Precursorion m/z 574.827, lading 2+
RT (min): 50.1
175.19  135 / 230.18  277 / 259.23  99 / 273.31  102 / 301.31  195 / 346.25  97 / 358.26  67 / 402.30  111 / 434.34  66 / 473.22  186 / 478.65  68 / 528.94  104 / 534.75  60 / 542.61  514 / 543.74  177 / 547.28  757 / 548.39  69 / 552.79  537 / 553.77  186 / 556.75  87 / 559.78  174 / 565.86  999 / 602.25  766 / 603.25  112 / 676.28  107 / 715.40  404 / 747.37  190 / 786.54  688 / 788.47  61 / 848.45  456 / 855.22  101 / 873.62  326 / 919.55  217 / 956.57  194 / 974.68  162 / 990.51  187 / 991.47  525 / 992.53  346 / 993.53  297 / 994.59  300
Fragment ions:
- 175.19: y1 +R
- 434.34: y4 +AST
- 547.28: y5 +L
- 676.28: y6 +E
- 747.37: y7 +A
- 848.45: y8 +T
- 301.31: b1 +[+229.1629]-A
- 402.30: b2 +T
- 473.22: b3 +A
- 602.25: b4 +E
- 715.40: b5 +L
- 786.54: b6 +A
- 873.62: b7 +S
- 974.68: b8 +T
- 259.23: y2-NH3
- 346.25: y3-NH3
- 956.57: b8-H2O
- 273.31: a1
- 565.86: p-H2O++
- 548.39: y5 M+1
- 603.25: b4 M+1
Hits:
- [+229.1629]-ATAELASTR (99%)
Mods: a TMT 6/10/11-plex tag on the N-terminus | Intensity explained: 59% | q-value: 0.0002 | Protein match: Nucleoprotein TPR (PAPYR_10645, A0ABQ8U850) | Location: 806-814 | Order not fixed by the main ion series: none

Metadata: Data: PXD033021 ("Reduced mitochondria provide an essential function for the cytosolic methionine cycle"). Source organism: Paratrimastix pyriformis. Sample conditions: material: cells; tmt channels: differential centrifugation subcellular fractions (LOPIT). Proteins were digested with trypsin. Fragmentation was carried out by CID, with Orbitrap Fusion as the instrument. Fragment m/z values are accurate only to about 0.5.